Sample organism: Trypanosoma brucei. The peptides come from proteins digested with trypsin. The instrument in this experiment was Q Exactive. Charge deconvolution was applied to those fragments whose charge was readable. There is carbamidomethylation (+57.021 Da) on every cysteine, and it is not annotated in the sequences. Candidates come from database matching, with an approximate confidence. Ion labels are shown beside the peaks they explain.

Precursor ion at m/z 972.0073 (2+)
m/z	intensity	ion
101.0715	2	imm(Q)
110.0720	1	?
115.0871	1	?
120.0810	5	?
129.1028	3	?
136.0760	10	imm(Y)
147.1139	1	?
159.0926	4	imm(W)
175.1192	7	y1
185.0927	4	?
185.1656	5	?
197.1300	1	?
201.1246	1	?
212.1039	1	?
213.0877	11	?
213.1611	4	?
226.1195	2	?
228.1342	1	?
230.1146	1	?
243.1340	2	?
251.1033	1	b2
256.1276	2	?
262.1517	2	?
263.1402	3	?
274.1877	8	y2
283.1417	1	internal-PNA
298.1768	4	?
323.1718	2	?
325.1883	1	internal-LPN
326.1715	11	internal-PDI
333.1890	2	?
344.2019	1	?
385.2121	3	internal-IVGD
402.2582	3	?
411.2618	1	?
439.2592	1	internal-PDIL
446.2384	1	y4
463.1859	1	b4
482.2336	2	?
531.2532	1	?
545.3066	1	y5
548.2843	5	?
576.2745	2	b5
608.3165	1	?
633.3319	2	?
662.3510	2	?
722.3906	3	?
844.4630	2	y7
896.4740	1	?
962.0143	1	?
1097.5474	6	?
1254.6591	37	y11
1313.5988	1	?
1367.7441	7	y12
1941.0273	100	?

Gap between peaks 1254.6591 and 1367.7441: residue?
Taking the difference yields 113.0850, in agreement with leucine or isoleucine (L/I), residue mass 113.0841.

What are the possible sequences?
YSPDILPNAQWIVGDVR
Est. probability: 0.99